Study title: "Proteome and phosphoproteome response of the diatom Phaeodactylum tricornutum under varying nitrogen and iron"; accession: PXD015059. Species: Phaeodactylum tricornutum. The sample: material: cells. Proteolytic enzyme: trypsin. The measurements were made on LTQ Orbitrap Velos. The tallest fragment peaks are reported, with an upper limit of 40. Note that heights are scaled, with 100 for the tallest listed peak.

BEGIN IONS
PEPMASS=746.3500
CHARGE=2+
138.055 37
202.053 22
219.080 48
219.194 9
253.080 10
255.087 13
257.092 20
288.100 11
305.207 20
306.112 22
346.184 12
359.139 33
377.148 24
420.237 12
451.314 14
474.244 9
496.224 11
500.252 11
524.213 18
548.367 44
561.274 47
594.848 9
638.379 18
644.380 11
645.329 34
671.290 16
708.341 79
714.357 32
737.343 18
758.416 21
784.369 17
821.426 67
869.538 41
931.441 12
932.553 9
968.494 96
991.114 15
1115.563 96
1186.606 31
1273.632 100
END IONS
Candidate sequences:
- AM[Oxidation]SAFFLFSQGNR	near certain
Monoisotopic mass: 1490.6976 Da; Error: -8.2 ppm; Cleavages seen: 9 of 12; Source protein: HMG box domain-containing protein (PTTT1_LOCUS4181, A0A8J9X166); Precursor neutral mass: 1490.685 Da
Identified fragments:
* 219.080 = b2
* 288.100 = b3-18
* 306.112 = b3
* 346.184 = y3
* 359.139 = b4-18
* 377.148 = b4
* 474.244 = y4
* 496.224 = a5
* 524.213 = b5
* 561.274 = y5
* 671.290 = b6
* 708.341 = y6
* 714.357 = precursor-64^2
* 737.343 = precursor-18^2
* 784.369 = b7
* 821.426 = y7
* 931.441 = b8
* 968.494 = y8
* 1115.563 = y9
* 1186.606 = y10
* 1273.632 = y11